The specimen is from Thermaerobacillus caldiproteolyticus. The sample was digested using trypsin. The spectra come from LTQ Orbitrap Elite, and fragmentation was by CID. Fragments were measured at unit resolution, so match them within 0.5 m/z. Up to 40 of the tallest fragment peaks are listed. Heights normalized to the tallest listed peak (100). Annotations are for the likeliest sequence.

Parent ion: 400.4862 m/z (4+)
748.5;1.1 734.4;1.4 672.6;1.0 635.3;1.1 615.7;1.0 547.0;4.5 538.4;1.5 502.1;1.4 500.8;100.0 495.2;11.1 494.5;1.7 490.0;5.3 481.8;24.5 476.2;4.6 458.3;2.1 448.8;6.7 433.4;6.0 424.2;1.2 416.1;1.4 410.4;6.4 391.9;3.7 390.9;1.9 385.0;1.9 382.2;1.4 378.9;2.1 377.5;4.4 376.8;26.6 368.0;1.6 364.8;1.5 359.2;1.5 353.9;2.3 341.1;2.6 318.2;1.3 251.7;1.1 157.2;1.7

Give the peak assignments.
500.8 y(13)³⁺; 376.8 y(6)²⁺; 481.8 y(12)³⁺; 495.2 y(13)-NH3³⁺; 448.8 y(11)³⁺; 410.4 y(3)-H2O; 433.4 y(7)²⁺; 490.0 y(8)²⁺; 547.0 y(9)²⁺

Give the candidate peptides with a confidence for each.
- VGVNHNLLPINRPR - very strong

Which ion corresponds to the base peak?
For m/z 500.8, the assignment is y(13)³⁺: the last 13 residues (GVNHNLLPINRPR), charge 3+.